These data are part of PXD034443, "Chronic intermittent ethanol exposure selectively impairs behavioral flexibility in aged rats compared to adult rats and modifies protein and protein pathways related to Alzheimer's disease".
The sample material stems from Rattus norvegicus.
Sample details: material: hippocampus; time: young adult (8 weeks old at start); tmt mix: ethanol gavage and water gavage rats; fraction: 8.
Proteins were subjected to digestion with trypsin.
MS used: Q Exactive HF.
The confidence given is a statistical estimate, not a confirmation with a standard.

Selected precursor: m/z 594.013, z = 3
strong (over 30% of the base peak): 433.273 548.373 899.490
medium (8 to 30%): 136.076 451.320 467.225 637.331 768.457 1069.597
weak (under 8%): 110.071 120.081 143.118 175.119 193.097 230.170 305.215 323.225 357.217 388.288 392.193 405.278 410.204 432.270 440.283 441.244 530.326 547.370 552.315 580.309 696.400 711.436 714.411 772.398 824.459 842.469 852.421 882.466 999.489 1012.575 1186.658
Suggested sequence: (tmtpro)-QPPSQGLGYPK(tmtpro) (99%)
Elemental formula: C69[13C]14H132N16[15N]4O22; Calculated mass: 1779.0176 Da; Matched intensity: 81%; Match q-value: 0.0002
Ion assignments: 548.37 (y2); 433.27 (b1); 899.49 (b6); 136.08 (imm Y); 451.32 (y1); 768.46 (y4); 1069.60 (b8); 467.23 (internal-PPSQG); 530.33 (b2); 714.41 (b4); 305.22 (cleaved tag); 842.47 (b5); 405.28 (a1); 410.20 (internal-PPSQ); 696.40 (b4-H2O); 711.44 (y3); 824.46 (b5-H2O); 580.31 (internal-PPSQGL); 882.47 (b6-NH3); 1012.58 (b7)